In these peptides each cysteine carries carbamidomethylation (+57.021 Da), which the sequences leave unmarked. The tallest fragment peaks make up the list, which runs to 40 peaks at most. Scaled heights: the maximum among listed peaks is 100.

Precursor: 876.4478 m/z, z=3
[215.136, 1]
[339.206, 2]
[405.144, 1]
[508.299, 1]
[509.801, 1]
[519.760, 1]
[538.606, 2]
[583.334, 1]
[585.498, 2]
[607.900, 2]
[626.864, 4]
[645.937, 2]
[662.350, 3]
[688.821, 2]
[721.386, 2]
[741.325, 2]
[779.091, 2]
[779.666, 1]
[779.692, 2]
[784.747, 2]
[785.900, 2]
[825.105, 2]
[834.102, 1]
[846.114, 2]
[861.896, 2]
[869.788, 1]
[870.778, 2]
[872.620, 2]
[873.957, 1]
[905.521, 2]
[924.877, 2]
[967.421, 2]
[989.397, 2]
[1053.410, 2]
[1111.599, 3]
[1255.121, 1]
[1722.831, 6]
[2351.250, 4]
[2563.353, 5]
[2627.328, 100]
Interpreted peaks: b3 at 405.144; y9(2+) at 509.801; y11(2+) at 626.864; b14(2+) at 861.896; precursor-17(3+) at 870.778; y8 at 905.521; b14 at 1722.831; y20 at 2351.250; precursor at 2627.328
Best candidate: M[+15.9949]EQSYDLHEILPHLGISNVFLR - tentative

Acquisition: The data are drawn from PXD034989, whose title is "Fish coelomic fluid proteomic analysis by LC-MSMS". Protein digestion was performed with trypsin. Mass spectrometer used: timsTOF Pro.